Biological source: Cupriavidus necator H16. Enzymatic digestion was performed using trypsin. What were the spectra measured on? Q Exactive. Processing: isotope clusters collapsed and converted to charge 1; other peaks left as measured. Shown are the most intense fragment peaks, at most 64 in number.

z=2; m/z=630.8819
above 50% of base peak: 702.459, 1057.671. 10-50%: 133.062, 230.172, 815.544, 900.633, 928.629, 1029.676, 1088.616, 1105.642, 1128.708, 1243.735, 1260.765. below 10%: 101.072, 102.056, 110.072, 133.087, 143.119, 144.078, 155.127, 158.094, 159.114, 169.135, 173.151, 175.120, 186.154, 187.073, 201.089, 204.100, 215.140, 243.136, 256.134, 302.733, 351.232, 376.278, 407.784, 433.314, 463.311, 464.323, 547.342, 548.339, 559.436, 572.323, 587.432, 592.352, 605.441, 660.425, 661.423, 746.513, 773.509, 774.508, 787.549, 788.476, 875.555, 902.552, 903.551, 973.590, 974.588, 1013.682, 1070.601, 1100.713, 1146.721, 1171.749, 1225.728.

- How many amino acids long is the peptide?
  It has 7 residues.

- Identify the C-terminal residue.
  N = asparagine.

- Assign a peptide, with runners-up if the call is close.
  (tmt)-K(tmt)DLLEAN (95%)

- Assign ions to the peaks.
  102.056 is imm. E, 133.062 is y1, 187.073 is y2-NH3, 201.089 is int(EA), 204.100 is y2, 215.140 is int(LE-CO), 230.172 is tag ion, 243.136 is int(LE), 559.436 is a1, 587.432 is b1, 702.459 is b2, 787.549 is a3, 815.544 is b3, 900.633 is a4, 928.629 is b4, 1029.676 is a5, 1057.671 is b5, 1100.713 is a6, 1128.708 is b6, 1260.765 is prec

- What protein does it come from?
  Malate dehydrogenase (mdh, Q0K8F5), residues 100 to 106.

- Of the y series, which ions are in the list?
  y1 and y2.